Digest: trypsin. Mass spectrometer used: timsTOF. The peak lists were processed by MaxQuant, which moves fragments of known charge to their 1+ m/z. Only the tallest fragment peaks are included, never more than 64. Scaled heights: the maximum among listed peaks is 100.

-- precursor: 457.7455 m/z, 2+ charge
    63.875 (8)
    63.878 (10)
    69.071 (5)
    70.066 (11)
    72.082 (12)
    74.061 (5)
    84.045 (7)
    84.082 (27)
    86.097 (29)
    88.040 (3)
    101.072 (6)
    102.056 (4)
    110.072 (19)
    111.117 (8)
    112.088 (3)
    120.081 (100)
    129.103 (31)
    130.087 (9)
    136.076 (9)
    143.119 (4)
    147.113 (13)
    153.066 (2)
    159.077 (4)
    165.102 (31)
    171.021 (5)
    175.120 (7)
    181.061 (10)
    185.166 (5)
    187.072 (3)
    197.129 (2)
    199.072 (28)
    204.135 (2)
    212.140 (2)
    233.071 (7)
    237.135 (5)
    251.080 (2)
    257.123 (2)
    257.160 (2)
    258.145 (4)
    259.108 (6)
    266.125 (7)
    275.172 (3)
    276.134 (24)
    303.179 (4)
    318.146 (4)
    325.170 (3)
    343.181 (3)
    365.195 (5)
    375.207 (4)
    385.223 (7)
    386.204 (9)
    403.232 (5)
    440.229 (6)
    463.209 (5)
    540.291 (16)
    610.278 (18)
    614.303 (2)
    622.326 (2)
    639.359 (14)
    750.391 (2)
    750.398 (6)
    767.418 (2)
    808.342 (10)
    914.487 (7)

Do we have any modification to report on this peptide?
No.

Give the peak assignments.
147.113	y(1) +K
275.172	y(2) +Q
403.232	y(3) +Q
540.291	y(4) +H
639.359	y(5) +V
767.418	y(6) +Q
276.134	b(2) +FQ
375.207	b(3) +V
129.103	y(1)-18
130.087	y(1)-17
257.160	y(2)-18
258.145	y(2)-17
385.223	y(3)-18
386.204	y(3)-17
622.326	y(5)-17
750.391	y(6)-17
259.108	b(2)-17
914.487	precursor
365.195	int QVH
72.082	Imm-V
84.045	Imm-Q-17
84.082	Imm-K-17
101.072	Imm-Q
110.072	Imm-H
120.081	Imm-F

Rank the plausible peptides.
FQVHQQK
Certainty: secure